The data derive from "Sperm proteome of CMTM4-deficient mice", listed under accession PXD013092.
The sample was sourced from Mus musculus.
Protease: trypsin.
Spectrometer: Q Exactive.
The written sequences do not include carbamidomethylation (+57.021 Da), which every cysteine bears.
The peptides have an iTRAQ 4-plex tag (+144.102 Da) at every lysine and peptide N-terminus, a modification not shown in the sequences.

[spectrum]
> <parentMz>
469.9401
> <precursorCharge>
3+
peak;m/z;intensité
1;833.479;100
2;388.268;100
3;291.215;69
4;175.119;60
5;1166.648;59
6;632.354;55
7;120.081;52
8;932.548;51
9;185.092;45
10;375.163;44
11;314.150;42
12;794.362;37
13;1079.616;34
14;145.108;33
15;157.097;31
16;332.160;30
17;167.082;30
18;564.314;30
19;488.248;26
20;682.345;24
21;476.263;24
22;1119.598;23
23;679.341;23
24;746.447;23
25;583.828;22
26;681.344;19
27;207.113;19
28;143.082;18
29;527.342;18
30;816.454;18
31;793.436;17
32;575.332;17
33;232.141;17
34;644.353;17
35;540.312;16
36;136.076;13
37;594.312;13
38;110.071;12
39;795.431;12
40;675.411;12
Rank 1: PSFVSAMRPK (prob. 99%)
Modified residues: only the fixed ones | Precursor mass error: +2.6 ppm | Share of listed intensity explained: 51% | Bond coverage: 8 of 9 | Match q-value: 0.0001 | From protein: Carboxylesterase 1D (Ces1d, Q8VCT4) | Species: Mus musculus | Precursor neutral mass: 1406.798 Da
Labelled peaks: y1 +K at 291.22 | y2 +P at 388.27 | y4 +MR at 675.41 | y5 +A at 746.45 | y6 +S at 833.48 | y7 +V at 932.55 | y8 +F at 1079.62 | y8(2+) at 540.31 | y9 +S at 1166.65 | y9(2+) at 583.83 | b3 +PSF at 476.26 | b4 +V at 575.33 | y3-17 at 527.34 | y6-17 at 816.45 | b5-18 at 644.35 | immonium F at 120.08 | tag ion at 145.11